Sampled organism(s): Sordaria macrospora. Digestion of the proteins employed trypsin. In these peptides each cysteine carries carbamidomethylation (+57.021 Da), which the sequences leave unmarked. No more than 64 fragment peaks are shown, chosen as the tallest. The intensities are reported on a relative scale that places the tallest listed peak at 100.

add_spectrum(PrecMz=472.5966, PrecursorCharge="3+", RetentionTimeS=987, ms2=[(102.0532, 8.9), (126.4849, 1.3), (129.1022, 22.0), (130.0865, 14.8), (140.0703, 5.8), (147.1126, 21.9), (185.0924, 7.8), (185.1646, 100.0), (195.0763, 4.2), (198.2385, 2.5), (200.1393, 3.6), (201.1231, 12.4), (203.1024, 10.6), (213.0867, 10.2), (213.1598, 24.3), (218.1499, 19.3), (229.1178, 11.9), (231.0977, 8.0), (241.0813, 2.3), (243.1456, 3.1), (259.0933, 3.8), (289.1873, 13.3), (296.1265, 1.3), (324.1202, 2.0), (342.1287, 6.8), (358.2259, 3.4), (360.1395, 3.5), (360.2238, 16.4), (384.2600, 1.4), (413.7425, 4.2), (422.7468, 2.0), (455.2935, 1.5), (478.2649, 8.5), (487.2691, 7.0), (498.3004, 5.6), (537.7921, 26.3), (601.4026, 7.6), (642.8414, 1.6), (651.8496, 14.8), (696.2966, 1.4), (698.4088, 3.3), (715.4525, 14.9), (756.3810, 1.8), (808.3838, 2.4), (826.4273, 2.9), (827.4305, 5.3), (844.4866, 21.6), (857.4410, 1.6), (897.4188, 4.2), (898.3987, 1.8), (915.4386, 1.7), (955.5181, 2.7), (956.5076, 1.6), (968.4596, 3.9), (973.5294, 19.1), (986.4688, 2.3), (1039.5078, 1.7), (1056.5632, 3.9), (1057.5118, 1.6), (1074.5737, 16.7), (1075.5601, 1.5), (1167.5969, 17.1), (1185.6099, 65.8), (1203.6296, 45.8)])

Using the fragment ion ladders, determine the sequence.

The precursor m/z of 472.5966 at charge 3+ translates to a neutral mass of 1414.768 Da.

Start at 19.018 (water plus a proton) and follow the y series from the C-terminus:
y1 147.1126: +128.0948 = K
y2 218.1499: +71.0373 = A
y3 289.1873: +71.0374 = A
y4 360.2238: +71.0365 = A
y6 601.4026: +241.1788 = perhaps K + L/I (order unknown)
y7 715.4525: +114.0499 = N
y8 844.4866: +129.0341 = E
y9 973.5294: +129.0428 = E
y10 1074.5737: +101.0443 = T
y11 1203.6296: +129.0559 = E
Subtract the last y ion from the whole peptide (MH+): 212.15 = perhaps L/I + V (order unknown)

b series, reading in from the N-terminus, initial value a proton (1.007):
b2 213.1598: +212.1525 = perhaps L/I + V (order unknown)
b? 1056.5632: +843.4034 = a stretch of undetermined residues

Combined: [gap 212.1525]ETEEN[gap 241.1788]AAAK. These steps give only the mass of each gap.

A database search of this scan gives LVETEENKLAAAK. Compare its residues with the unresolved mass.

212.1525: LV, 212.152 by calculation
241.1788: KL, 241.179 by calculation
The whole peptide comes to 1414.767 Da, against 1414.768 measured.

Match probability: 99%
Fragment annotation:
mz,ion
185.16,a2
1185.61,y11-H2O
1203.63,y11
537.79,y10^2
213.16,b2
129.10,y1-H2O
147.11,y1
844.49,y8
218.15,y2
973.53,y9
1074.57,y10
360.22,y4
715.45,y7
130.09,y1-NH3
651.85,y12^2
289.19,y3
201.12,y2-NH3
229.12,internal-VE
203.10,internal-ET-CO
213.09,internal-ET-H2O
478.26,y9-H2O^2
231.10,internal-ET
601.40,y6
487.27,y9^2
342.13,internal-ETE-H2O
413.74,y8-H2O^2
1056.56,b9
259.09,internal-EE
200.14,y2-H2O
360.14,internal-ETE
358.23,y7^2
243.15,internal-NK
955.52,y9-H2O
241.08,internal-EE-H2O
422.75,y8^2
956.51,y9-NH3
642.84,y12-H2O^2
384.26,internal-KLAA